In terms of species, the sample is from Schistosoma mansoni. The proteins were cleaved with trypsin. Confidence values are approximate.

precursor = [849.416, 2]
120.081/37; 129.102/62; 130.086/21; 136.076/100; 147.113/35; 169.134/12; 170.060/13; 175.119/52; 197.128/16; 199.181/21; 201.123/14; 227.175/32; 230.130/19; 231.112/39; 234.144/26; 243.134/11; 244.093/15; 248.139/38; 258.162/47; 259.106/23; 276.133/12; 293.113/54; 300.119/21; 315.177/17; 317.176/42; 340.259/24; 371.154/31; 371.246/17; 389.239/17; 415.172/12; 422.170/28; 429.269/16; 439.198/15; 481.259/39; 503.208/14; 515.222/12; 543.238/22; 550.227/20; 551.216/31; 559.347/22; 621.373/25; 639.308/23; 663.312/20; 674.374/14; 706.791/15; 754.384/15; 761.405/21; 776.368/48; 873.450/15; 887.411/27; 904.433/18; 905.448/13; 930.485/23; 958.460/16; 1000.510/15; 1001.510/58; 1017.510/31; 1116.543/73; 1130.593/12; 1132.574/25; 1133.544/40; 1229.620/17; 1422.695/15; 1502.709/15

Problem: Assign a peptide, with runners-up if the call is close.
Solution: {"QFYEIIQHNYQSK": 0.99}

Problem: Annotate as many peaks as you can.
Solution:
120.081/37 [imm. F]; 129.102/62 [y1-H2O]; 130.086/21 [y1-NH3]; 136.076/100 [imm. Y]; 147.113/35 [y1]; 169.134/12 [unknown]; 170.060/13 [unknown]; 175.119/52 [unknown]; 197.128/16 [unknown]; 199.181/21 [unknown]; 201.123/14 [unknown]; 227.175/32 [unknown]; 230.130/19 [unknown]; 231.112/39 [unknown]; 234.144/26 [y2]; 243.134/11 [unknown]; 244.093/15 [unknown]; 248.139/38 [a2]; 258.162/47 [unknown]; 259.106/23 [b2-NH3]; 276.133/12 [b2]; 293.113/54 [unknown]; 300.119/21 [unknown]; 315.177/17 [unknown]; 317.176/42 [unknown]; 340.259/24 [unknown]; 371.154/31 [unknown]; 371.246/17 [unknown]; 389.239/17 [unknown]; 415.172/12 [int HNY]; 422.170/28 [b3-NH3]; 429.269/16 [unknown]; 439.198/15 [b3]; 481.259/39 [unknown]; 503.208/14 [unknown]; 515.222/12 [unknown]; 543.238/22 [unknown]; 550.227/20 [b4-H2O]; 551.216/31 [b4-NH3]; 559.347/22 [unknown]; 621.373/25 [unknown]; 639.308/23 [y5]; 663.312/20 [b5-H2O]; 674.374/14 [unknown]; 706.791/15 [unknown]; 754.384/15 [unknown]; 761.405/21 [unknown]; 776.368/48 [y6]; 873.450/15 [unknown]; 887.411/27 [unknown]; 904.433/18 [y7]; 905.448/13 [unknown]; 930.485/23 [unknown]; 958.460/16 [unknown]; 1000.510/15 [unknown]; 1001.510/58 [unknown]; 1017.510/31 [y8]; 1116.543/73 [unknown]; 1130.593/12 [y9]; 1132.574/25 [unknown]; 1133.544/40 [unknown]; 1229.620/17 [unknown]; 1422.695/15 [y11]; 1502.709/15 [unknown]

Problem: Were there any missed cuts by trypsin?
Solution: No, none.

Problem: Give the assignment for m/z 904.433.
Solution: m/z 904.433 is y7: the last 7 residues (QHNYQSK), charge 1+.

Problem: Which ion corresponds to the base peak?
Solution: Assignment for m/z 136.076: imm. Y, i.e. the immonium ion of tyrosine.